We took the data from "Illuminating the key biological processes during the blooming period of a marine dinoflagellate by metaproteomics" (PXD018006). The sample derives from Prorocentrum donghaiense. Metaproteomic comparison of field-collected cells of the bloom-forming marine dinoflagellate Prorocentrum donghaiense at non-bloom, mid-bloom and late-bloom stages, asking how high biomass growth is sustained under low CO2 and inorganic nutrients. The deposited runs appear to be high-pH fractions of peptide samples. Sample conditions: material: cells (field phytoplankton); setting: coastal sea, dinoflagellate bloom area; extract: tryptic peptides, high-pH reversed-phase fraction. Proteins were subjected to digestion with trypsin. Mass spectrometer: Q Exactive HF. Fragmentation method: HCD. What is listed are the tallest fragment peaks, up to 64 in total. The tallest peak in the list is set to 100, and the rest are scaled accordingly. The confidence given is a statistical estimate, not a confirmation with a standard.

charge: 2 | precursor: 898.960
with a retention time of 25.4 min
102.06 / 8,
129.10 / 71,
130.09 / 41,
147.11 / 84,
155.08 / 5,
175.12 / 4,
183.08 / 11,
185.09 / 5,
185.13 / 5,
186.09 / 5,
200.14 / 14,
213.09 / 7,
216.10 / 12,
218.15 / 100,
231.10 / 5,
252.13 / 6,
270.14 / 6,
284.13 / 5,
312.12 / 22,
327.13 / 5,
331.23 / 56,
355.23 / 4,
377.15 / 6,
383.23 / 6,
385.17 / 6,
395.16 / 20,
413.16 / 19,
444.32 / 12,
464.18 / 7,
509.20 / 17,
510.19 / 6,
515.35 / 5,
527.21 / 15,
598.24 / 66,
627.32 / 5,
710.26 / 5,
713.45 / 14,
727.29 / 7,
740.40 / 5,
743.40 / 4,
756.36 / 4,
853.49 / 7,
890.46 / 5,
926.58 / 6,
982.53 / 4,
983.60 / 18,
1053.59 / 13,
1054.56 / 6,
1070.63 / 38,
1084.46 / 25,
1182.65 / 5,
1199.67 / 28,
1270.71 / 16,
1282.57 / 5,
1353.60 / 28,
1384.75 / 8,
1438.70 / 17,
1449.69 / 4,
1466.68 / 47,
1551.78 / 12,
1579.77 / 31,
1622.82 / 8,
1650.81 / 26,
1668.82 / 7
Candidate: [-17.0265]-QAETNAESGGRPTAILAK 0.99
Modified residues: cyclisation to pyroglutamate on the N-terminus
Elemental formula: C75H125N23O28
Monoisotopic mass: 1795.9064 Da
Share of listed intensity explained: 90%
Bonds covered: 14 of 17
Observed mass: 1795.905 Da
Residues the ladder does not order: Q1-A2, G10-R11, P12-T13
Assigned peaks: 218.15 y2 | 147.11 y1 | 129.10 y1-18 | 598.24 b6 | 331.23 y3 | 1466.68 b15 | 130.09 y1-17 | 1070.63 y11 | 1579.77 b16 | 1353.60 b14 | 1199.67 y12 | 1650.81 b17 | 1084.46 b11 | 312.12 b3 | 395.16 b4-18 | 413.16 b4 | 983.60 y10 | 509.20 b5-18 | 1438.70 a15 | 1270.71 y13 | 527.21 b5 | 200.14 y2-18 | 713.45 y7 | 1551.78 a16 | 216.10 int TN | 444.32 y4 | 183.08 b2 | 1384.75 y14 | 1622.82 a17 | 102.06 imm(E) | 727.29 b7 | 213.09 int ET-18 | 270.14 int PTA | 252.13 int PTA-18 | 383.23 int PTAI | 385.17 a4 | 926.58 y9 | 185.13 int AI | 1182.65 y12-17 | 710.26 b7-17 | 155.08 a2 | 231.10 int ET | 186.09 int NA | 515.35 y5 | 284.13 a3 | 743.40 y15^2